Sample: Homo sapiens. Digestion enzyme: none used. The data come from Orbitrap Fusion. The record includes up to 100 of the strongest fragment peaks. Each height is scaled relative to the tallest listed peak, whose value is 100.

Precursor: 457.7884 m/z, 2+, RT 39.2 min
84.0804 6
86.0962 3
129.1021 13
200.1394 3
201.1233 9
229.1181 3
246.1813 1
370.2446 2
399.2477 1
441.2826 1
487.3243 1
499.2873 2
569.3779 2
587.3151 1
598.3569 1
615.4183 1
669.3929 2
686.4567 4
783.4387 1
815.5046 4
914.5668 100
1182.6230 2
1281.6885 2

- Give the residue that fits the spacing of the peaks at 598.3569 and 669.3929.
  Gap 71.0360: alanine (A), residue mass 71.0371.

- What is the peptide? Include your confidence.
  DLAKAVAKV
Confidence in the match: 99%

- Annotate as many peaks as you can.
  [(914.5668, "precursor"), (201.1233, "a2"), (84.0804, "imm. K-NH3"), (686.4567, "y7"), (229.1181, "b2"), (86.0962, "imm. L/I"), (669.3929, "b7"), (499.2873, "b5"), (487.3243, "y5"), (615.4183, "y6"), (598.3569, "b6"), (246.1813, "y2"), (399.2477, "b8^2")]

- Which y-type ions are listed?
  y2, y5, y6 and y7.

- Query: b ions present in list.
  b2, b5, b6, b7 and b8.